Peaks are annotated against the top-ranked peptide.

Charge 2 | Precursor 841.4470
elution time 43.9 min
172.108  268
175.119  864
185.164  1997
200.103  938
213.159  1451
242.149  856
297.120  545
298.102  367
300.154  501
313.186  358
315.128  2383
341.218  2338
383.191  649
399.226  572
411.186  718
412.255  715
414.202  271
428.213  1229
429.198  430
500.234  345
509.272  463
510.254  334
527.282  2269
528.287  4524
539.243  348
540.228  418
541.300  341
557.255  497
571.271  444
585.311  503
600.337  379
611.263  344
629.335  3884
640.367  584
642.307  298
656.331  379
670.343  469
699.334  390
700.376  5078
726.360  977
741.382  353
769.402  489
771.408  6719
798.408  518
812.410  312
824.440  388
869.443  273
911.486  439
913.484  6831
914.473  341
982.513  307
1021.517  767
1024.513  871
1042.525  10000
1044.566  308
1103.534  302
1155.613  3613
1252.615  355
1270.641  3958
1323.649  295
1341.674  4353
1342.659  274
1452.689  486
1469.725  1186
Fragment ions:
y1 +R: 175.12
y5: 528.29
y6 +T: 629.34
y7 +A: 700.38
y8 +A: 771.41
y10 +AA: 913.48
y11 +E: 1042.53
y12 +I: 1155.61
y13 +D: 1270.64
y14 +A: 1341.67
y15 +Q: 1469.73
b2 +VI: 213.16
b3 +Q: 341.22
b4 +A: 412.26
b5 +D: 527.28
b6 +I: 640.37
b7 +E: 769.40
b9 +AA: 911.49
b10 +A: 982.51
y9-18: 824.44
y11-18: 1024.51
y13-18: 1252.62
y14-18: 1323.65
y15-17: 1452.69
y15-18^2: 726.36
b5-18: 509.27
b5-17: 510.25
a2: 185.16
QA-28 internal: 172.11
QA internal: 200.10
IQ internal: 242.15
ADI internal: 300.15
IQA internal: 313.19
QAD internal: 315.13
IQAD internal: 428.21
ADIE internal: 429.20
Best match: VIQADIEAAAATPNAAR
Match probability: 0.99
Next best: none
Chemical formula: C71H120N22O25; Precursor mass error: -0.0 ppm; Matched intensity: 86%; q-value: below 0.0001; Protein: Mitotic-spindle organizing protein 1 (SMACR_12853, A0A8S8ZLK0); Species: Sordaria macrospora; Precursor neutral mass: 1680.879 Da

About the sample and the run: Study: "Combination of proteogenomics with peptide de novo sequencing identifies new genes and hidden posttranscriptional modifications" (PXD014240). This one is from Sordaria macrospora. The sample: strain: R19027 (wild type); genotype: wild type; genome: PRJNA391581; material: mycelium; time: 7 days; medium: BMM liquid medium; method: trypsin digestion, pH 8. Proteolysis: trypsin.